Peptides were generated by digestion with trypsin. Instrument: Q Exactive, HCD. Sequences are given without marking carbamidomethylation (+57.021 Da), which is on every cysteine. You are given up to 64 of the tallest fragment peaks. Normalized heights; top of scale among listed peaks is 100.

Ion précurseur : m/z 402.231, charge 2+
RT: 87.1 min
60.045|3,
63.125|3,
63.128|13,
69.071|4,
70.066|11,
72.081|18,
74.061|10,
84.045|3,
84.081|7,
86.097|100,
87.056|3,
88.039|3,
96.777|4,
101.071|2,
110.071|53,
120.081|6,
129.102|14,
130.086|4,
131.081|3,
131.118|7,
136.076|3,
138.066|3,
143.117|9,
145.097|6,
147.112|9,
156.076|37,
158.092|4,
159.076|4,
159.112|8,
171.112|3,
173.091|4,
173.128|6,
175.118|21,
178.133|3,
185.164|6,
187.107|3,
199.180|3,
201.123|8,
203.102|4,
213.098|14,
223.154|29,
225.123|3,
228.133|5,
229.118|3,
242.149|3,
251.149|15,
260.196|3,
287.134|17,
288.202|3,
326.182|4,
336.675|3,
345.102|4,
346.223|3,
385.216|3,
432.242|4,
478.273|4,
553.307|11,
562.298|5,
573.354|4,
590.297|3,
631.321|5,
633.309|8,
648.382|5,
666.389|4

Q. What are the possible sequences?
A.
1. HILNLGH (0.95)

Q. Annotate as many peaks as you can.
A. 86.10 imm. L/I | 87.06 imm. N | 110.07 imm. H | 138.07 y1-H2O | 143.12 int(LG-CO) | 156.08 y1 | 171.11 int(LG) | 213.10 y2 | 223.15 a2 | 228.13 int(LN) | 251.15 b2 | 326.18 y3 | 346.22 b3-H2O | 478.27 b4 | 553.31 y5 | 573.35 b5-H2O | 648.38 b6 | 666.39 y6

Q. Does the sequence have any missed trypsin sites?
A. Zero.

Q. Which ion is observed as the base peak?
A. Peak m/z 86.097 -> imm. L/I: the immonium ion of leucine or isoleucine.

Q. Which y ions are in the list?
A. y1, y2, y3, y5 and y6.